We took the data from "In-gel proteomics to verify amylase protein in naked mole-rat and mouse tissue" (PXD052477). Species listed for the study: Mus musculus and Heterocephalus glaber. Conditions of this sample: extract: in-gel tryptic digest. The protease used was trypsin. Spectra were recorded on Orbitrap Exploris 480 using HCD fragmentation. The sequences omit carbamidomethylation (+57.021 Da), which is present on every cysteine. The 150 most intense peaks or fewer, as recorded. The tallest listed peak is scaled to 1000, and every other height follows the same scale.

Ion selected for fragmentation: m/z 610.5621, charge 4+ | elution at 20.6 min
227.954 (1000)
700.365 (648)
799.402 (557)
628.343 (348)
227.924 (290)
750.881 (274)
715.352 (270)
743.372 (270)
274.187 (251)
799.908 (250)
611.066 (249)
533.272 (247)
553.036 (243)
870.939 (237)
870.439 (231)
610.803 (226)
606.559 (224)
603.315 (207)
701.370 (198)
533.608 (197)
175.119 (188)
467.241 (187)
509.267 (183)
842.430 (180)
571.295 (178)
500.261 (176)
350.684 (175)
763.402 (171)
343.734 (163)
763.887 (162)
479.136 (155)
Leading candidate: VDVREDKPAASRADTQPAEEVR
ID confidence: high, 90%
PTMs: none | Theoretical neutral mass: 2438.2150 Da | Precursor mass error: +1.8 ppm | Intensity explained: 49% | Bond coverage: 7 of 21 | Precursor neutral mass: 2438.219 Da
Marked peaks: y1 175.12, y2 274.19, y6++ 350.68, y15+++ 533.27, y15+++ M+1 533.61, y5 603.32, y6 700.37, y6 M+1 701.37, y13++ 715.35, y14++ 750.88, y15++ 799.40, y15++ M+1 799.91, b7 842.43, b16++ 870.44, b16++ M+1 870.94